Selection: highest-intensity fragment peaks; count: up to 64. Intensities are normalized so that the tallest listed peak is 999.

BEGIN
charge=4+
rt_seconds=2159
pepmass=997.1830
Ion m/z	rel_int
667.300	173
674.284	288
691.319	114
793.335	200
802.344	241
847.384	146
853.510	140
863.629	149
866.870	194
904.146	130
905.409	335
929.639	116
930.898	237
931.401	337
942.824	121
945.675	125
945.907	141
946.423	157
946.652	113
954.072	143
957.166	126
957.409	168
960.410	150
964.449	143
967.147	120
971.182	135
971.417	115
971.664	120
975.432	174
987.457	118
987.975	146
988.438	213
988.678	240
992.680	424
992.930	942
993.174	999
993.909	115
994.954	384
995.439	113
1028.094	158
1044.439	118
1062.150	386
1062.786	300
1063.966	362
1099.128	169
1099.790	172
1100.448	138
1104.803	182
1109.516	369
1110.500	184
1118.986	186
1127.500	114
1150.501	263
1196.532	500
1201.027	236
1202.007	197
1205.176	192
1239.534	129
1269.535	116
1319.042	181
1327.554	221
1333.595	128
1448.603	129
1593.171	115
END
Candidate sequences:
#1 GSQTYHQGGQFEQHFQHGGYQYSHSGFGQGRHYTS [highly likely, 90%]
Modifications: none; Theoretical neutral mass: 3984.7126 Da; Explained intensity: 52%; Species: Mus musculus; Measured neutral mass: 3984.703 Da; Order not fixed by the main ion series: G1-Y5, G8-Q10, F11-Q13, H17-Q21, Y22-S23, G26-F27, G28-S35
Peaks accounted for: 993.174 p-NH3++++ 13C; 992.930 p-NH3++++; 1196.532 y11; 992.680 p-H2O++++; 1109.516 y10; 931.401 b16++ 13C; 905.409 y8; 674.284 b6; 1150.501 y30+++; 802.344 b7; 930.898 b16++; 1201.027 y21++; 793.335 b14++; 1202.007 b21++; 866.870 b15++; 1118.986 y20-NH3++; 1104.803 y29+++; 667.300 y12++; 957.409 y17-H2O++; 847.384 y15-H2O++; 1448.603 b13; 1333.595 y12; 1044.439 b10; 1269.535 y22++; 1127.500 y20++

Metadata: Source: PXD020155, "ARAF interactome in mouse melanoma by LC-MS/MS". Organism(s): Mus musculus. Experimental condition: strain: NRAS-mutated mouse melanoma cells; material: cultured melanoma cells; medium: HAM F-12 with 10% fetal bovine serum; extract: anti-ARAF immunoprecipitation, on-bead tryptic digest. Protein cleavage by trypsin. The peptide ions were fragmented by HCD; the mass spectrometer was Q Exactive HF-X.